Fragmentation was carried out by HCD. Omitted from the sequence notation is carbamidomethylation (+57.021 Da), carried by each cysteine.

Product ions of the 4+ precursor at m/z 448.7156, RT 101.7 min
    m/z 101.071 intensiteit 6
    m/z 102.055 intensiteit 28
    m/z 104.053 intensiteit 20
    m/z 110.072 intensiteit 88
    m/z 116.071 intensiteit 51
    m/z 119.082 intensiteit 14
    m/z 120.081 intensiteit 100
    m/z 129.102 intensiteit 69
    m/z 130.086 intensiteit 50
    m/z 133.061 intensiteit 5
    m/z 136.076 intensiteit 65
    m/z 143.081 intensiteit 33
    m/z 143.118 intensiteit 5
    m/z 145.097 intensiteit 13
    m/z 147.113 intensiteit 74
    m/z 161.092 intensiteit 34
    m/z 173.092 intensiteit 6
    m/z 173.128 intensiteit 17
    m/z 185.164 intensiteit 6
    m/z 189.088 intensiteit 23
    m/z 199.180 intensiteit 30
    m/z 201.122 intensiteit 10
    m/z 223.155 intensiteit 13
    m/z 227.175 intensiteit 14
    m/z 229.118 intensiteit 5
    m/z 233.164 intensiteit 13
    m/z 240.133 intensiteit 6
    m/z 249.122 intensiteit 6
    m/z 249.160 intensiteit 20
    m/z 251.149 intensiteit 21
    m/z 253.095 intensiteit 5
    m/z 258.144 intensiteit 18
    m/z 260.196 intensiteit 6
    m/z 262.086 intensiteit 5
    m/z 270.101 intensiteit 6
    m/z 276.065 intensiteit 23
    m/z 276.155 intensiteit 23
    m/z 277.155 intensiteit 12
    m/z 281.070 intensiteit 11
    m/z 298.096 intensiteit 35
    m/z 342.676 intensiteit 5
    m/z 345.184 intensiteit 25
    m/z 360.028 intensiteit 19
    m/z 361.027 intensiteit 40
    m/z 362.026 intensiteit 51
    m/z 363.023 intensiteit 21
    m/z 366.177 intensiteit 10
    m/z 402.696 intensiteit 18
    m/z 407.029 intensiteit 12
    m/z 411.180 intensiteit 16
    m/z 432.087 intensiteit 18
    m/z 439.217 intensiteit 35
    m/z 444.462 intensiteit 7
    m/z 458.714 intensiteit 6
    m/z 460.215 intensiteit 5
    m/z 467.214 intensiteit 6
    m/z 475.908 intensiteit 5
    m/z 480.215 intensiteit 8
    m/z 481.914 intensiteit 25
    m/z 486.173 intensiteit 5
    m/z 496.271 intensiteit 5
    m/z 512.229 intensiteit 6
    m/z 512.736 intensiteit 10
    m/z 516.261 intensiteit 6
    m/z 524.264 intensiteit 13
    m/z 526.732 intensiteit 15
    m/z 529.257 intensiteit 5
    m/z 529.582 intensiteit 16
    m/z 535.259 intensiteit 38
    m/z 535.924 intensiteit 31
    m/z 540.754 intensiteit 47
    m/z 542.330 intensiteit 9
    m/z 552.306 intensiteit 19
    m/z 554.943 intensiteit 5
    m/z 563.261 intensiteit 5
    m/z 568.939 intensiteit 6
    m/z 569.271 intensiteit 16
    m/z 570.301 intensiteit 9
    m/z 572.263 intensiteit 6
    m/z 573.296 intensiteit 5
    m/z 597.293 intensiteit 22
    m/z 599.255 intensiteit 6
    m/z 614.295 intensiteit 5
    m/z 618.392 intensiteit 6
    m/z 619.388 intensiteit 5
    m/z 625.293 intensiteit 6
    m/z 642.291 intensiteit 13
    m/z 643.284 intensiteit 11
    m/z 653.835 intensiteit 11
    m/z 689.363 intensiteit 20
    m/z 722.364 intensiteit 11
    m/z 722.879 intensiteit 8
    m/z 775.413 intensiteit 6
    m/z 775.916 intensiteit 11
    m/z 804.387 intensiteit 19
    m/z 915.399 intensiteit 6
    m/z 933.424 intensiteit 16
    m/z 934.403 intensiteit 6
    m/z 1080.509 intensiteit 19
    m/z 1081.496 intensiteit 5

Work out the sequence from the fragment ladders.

A neutral mass of 1790.833 Da follows from the precursor at m/z 448.7156 with charge 4+.

y fragments, read from the C-terminus, starting with one water and one proton (19.018):
y1 147.113: +128.095 = K
y2 276.155: +129.042 = E
y3 439.217: +163.062 = Y
y4 552.306: +113.089 = L/I
y5 689.363: +137.057 = H
y6 804.387: +115.024 = D
y7 933.424: +129.037 = E
y8 1080.509: +147.085 = F
The last y ion falls 711.33 short of MH+, which corresponds to a stretch of undetermined residues

Start at 1.007 (a proton) and follow the b series from the N-terminus:
b2 189.088: +188.081 = a gap consistent with G + M, or S + T
b4 486.173: +297.085 = a gap consistent with C(+57.02) + H
b5 599.255: +113.082 = L/I

The complement of y 1080.509 lies 113.08 from b 599.255: L/I

These steps get as far as [188.081][297.085]LLFEDHLYEK, leaving the gaps open. Mass does not tell L from I, so L stands for either.

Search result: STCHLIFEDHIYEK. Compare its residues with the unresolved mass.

ST weighs 188.080, for the gap of 188.081.
C[Carbamidomethyl]H weighs 297.090, for the gap of 297.085.
Whole peptide: calculated 1790.830 Da, measured 1790.833.

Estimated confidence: high, 99%
Identified fragments:
immonium E 102.055
immonium H 110.072
immonium F 120.081
y1-H2O 129.102
y1-NH3 130.086
immonium Y 136.076
y1 147.113
a2 161.092
b2 189.088
internal LI-CO 199.180
internal HL-CO 223.155
internal LI 227.175
internal IY-CO 249.160
internal HL 251.149
internal DH 253.095
y2-H2O 258.144
internal TC 262.086
internal CH-CO 270.101
y2 276.155
internal IY 277.155
internal CH 298.096
y5²⁺ 345.184
internal DHI 366.177
y6²⁺ 402.696
internal CHL 411.180
y3 439.217
parent-NH3⁴⁺ 444.462
y7-NH3²⁺ 458.714
y7²⁺ 467.214
y11³⁺ 481.914
b4 486.173
internal TCHL 512.229
internal CHLI 524.264
y12³⁺ 535.259
y8²⁺ 540.754
y4 552.306
y13³⁺ 568.939
y9²⁺ 597.293
b5 599.255
y10²⁺ 653.835
y5 689.363
y11²⁺ 722.364
y6 804.387
y7 933.424
y8 1080.509